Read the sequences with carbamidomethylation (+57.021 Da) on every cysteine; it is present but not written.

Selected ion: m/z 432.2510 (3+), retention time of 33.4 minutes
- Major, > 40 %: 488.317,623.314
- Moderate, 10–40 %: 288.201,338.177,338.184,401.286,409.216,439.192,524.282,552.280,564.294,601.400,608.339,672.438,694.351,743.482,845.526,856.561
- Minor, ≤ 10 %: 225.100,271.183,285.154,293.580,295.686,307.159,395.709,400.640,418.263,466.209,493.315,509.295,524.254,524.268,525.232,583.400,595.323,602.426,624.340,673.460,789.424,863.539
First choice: DVSHLAALSLLR - 99%
Chemical formula: C57H99N17O17
Precursor mass error: -7.2 ppm
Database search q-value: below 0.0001
Species: Mus musculus
Order not shown by the fragments: D1-H4, L11-R12
Ion assignments: 288.201 y_2 | 401.286 y_3 | 488.317 y_4 | 601.400 y_5 | 672.438 y_6 | 743.482 y_7 | 856.561 y_8 | 439.192 b_4 | 552.280 b_5 | 623.314 b_6 | 694.351 b_7 | 789.424 b_8-H2O | 524.282 a_5 | 409.216 int SHLA

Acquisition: The sample originates from Mus musculus. Experimental condition: material: bone marrow myeloma cells; treatment: immunoprecipitation with anti-YBX1 antibody; extract: YBX1 immunoprecipitate, in-gel trypsin digest. The digest was prepared with trypsin. The instrument in this experiment was Q Exactive HF; ions were fragmented by CID.